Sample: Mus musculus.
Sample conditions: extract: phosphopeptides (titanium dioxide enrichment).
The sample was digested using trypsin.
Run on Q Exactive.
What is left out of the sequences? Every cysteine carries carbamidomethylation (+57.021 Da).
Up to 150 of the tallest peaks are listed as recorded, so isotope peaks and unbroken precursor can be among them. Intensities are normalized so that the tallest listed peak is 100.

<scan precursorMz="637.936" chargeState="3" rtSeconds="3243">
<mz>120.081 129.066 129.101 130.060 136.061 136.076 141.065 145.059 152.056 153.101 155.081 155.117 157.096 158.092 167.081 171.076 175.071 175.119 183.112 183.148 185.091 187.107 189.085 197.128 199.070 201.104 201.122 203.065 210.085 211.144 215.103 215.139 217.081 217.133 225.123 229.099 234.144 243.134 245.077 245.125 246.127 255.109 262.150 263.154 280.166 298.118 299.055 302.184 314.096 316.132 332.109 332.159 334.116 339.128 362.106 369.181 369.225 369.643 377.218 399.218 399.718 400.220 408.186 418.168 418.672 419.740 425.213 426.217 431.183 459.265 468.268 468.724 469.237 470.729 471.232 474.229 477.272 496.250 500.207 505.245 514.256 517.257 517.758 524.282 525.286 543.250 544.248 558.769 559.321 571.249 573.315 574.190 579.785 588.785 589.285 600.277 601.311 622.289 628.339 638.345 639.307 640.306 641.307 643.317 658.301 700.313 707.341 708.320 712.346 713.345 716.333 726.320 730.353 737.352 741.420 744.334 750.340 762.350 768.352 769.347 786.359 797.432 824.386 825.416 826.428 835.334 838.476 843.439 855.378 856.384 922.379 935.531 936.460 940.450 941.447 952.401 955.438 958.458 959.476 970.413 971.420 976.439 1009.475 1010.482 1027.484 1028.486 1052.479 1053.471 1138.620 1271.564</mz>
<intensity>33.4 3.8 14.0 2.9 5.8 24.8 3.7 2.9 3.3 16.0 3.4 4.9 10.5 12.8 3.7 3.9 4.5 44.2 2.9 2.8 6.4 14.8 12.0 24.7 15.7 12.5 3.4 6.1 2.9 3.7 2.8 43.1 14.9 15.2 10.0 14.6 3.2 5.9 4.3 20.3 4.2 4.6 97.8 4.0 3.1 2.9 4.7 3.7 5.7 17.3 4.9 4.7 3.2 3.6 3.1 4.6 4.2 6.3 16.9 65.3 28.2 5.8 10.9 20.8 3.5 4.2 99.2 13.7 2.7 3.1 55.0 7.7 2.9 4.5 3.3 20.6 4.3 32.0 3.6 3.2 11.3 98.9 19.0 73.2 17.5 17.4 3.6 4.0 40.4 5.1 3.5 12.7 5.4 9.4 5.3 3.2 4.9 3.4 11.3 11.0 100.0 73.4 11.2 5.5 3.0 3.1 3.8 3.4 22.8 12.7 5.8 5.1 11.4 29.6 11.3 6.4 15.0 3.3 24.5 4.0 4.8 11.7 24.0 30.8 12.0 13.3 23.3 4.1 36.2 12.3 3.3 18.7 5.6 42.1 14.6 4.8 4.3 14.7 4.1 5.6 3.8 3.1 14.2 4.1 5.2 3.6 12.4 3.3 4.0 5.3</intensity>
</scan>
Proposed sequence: GSQGTSPFPMSPPS[Phospho]PDSR
Assignment confidence: 0.99
Calculated mass: 1910.7870 Da
Intensity explained: 21%
Backbone bonds with an ion: 8 of 17
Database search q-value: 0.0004
Protein: Liprin-beta-1 (Ppfibp1, Q8C8U0)
Organism: Mus musculus
Stretches of unproven order: G1-S2, Q3-T5, S6-S11, P15-D16
Peak identities:
120.081  imm. F
145.059  b2+
158.092  y1-NH3+
175.119  y1+
245.125  a3+
246.127  a3+ M+1
255.109  b3-H2O+
262.150  y2+
263.154  y2+ M+1
316.132  internal PMS
332.159  internal SPF
369.181  y7-H3PO4++
369.643  y6++
418.168  y7++
418.672  y7++ M+1
431.183  b5+
474.229  y4+
500.207  b6-H2O+
543.250  y5-H3PO4+
544.248  y5-H3PO4+ M+1
574.190  internal PPS[Phospho]PD
600.277  y11-H3PO4++
737.352  y7-H3PO4+
744.334  b8-H2O+
824.386  y8-H3PO4+
835.334  y7+
955.438  y9-H3PO4+
1052.479  y10-H3PO4+
1271.564  b13+